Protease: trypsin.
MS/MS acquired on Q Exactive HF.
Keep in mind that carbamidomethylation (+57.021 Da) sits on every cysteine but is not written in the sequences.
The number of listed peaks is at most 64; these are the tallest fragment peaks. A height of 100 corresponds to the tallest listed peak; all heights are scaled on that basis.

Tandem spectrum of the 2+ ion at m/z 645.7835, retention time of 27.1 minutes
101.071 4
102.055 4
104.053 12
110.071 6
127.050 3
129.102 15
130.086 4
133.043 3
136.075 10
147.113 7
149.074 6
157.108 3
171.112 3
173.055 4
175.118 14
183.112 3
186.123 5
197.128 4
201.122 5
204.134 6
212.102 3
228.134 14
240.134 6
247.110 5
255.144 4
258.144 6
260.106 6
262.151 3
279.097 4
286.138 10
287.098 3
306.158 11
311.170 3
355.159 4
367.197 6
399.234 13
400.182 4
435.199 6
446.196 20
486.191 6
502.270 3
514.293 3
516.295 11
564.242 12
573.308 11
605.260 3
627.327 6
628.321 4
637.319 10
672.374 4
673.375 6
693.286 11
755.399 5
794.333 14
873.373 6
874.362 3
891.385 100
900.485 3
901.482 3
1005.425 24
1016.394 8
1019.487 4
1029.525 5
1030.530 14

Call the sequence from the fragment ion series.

Precursor m/z = 645.7835, charge = 2+, neutral mass = 1289.552 Da.

y series, C-terminal end first, starting from the mass of water plus a proton (19.018):
y1 175.118: +156.100 = R
y2 306.158: +131.040 = M
y3 435.199: +129.041 = E
y4 564.242: +129.043 = E
y5 693.286: +129.044 = E
y6 794.333: +101.047 = T
y7 891.385: +97.052 = P
y8 1005.425: +114.040 = N
What is left from the last y ion to MH+: 285.13 = a gap consistent with E + R, or V + W

Here is the b series, read from the N-terminus and starting from a proton (1.007):
b2 173.055: +172.048 = a gap consistent with D + G
b3 286.138: +113.083 = L/I
b4 400.182: +114.044 = N

Sequence with mass gaps: {172.048}LNPTEEEMR. Any L could be I.

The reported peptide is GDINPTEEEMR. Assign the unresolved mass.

GD weighs 172.048, for the gap of 172.048.
Peptide mass: 1289.556 Da (calculated).

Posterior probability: 0.99
Ions assigned:
102.06  immonium E
104.05  immonium M
157.11  y1-H2O
173.06  b2
175.12  y1
212.10  int(NP)
228.13  int(IN)
258.14  a3
286.14  b3
306.16  y2
400.18  b4
435.20  y3
446.20  y7²⁺
564.24  y4
693.29  y5
794.33  y6
873.37  y7-H2O
874.36  y7-NH3
891.39  y7
1005.43  y8
Likely also present: MQEDLVAAQQR/2 at m/z 644.82, with b2 260.11, y4 502.27, y5 573.31, y6 672.37, y8 900.49, y9 1029.53